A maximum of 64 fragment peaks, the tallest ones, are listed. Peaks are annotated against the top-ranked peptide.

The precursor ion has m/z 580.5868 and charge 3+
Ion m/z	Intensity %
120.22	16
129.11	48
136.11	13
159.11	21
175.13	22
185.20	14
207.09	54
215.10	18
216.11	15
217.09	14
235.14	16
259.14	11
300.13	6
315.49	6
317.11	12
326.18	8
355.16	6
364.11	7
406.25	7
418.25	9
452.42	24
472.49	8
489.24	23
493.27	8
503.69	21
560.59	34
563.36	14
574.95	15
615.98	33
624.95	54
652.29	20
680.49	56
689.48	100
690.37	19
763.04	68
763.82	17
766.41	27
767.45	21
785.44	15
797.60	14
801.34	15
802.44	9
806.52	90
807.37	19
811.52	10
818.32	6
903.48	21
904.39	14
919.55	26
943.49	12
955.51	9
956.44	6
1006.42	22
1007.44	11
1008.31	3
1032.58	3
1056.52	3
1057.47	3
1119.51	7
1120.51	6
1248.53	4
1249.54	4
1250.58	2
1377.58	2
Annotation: {"y1 +R": 175.13, "y3 +QD": 418.25, "y4 +A": 489.24, "y5 +Y": 652.29, "y6 +N": 766.41, "y7 +H": 903.48, "y7++": 452.42, "y8 +C": 1006.42, "y8++": 503.69, "y9 +L": 1119.51, "y9++": 560.59, "y10 +E": 1248.53, "y10++": 624.95, "y11 +E": 1377.58, "y11++": 689.48, "y12++ +F": 763.04, "y13++ +S": 806.52, "b2 +GA": 129.11, "y10-H2O++": 615.98, "y11-H2O++": 680.49, "prec-H2O+++": 574.95, "F immonium": 120.22, "Y immonium": 136.11, "y7 isotope": 904.39, "y8 isotope": 1007.44, "y9 isotope": 1120.51}
Candidate sequences: {"GASFEELCHNYAQDR": 0.99}
PTMs: none
Elemental formula: C73H106N22O26S
Bond coverage: 12 of 14
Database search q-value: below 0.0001
From protein: Unconventional myosin-XVIIIa (Myo18a, Q9JMH9)
Protein's organism: Mus musculus
Precursor neutral mass: 1738.739 Da
Stretches of unproven order: G1-A2, Q13-D14

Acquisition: The sample under study is from Mus musculus. Recorded for this sample: strain: TX1072 female embryonic stem cell line or derived clone; material: embryonic stem cell nuclear extract; extract: anti-FLAG immunoprecipitation, on-bead digest. Digest: trypsin. Tandem mass spectra were obtained on Orbitrap Fusion by means of HCD fragmentation. Low-resolution MS/MS; allow 0.5 m/z on fragment masses.